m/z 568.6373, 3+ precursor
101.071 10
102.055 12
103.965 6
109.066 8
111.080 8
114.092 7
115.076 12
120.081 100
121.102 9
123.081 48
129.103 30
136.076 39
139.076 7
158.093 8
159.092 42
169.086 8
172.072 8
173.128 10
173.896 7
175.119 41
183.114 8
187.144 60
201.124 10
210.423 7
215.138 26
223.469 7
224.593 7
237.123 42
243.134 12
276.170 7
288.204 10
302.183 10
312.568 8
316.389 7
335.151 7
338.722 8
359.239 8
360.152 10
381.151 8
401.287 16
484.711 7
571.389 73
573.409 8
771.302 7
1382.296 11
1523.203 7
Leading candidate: TLEEGFAGDNVGILLR
Estimated probability: 90%
Mods: none
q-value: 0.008
Source protein: Elongation factor Tu, chloroplastic (tufA, A0T0K6)
Taxon: Phaeodactylum tricornutum
Residues whose order the peaks leave open: T1-L2, E3-V11, G12-I13
Matched peaks:
101.071 10 unassigned
102.055 12 immonium E
103.965 6 unassigned
109.066 8 unassigned
111.080 8 unassigned
114.092 7 unassigned
115.076 12 unassigned
120.081 100 immonium F
121.102 9 unassigned
123.081 48 unassigned
129.103 30 unassigned
136.076 39 unassigned
139.076 7 unassigned
158.093 8 y1-17
159.092 42 unassigned
169.086 8 unassigned
172.072 8 unassigned
173.128 10 unassigned
173.896 7 unassigned
175.119 41 y1
183.114 8 unassigned
187.144 60 a2
201.124 10 unassigned
210.423 7 unassigned
215.138 26 b2
223.469 7 unassigned
224.593 7 unassigned
237.123 42 unassigned
243.134 12 int(LE)
276.170 7 unassigned
288.204 10 y2
302.183 10 unassigned
312.568 8 unassigned
316.389 7 unassigned
335.151 7 unassigned
338.722 8 unassigned
359.239 8 unassigned
360.152 10 unassigned
381.151 8 unassigned
401.287 16 y3
484.711 7 unassigned
571.389 73 y5
573.409 8 unassigned
771.302 7 unassigned
1382.296 11 unassigned
1523.203 7 unassigned

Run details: Material from Phaeodactylum tricornutum was analysed. The sample: strain: Pt1 CCMP2561; material: cells; time: 7 days. Digestion: trypsin. The peptide ions were fragmented by HCD; the mass spectrometer was Q Exactive HF.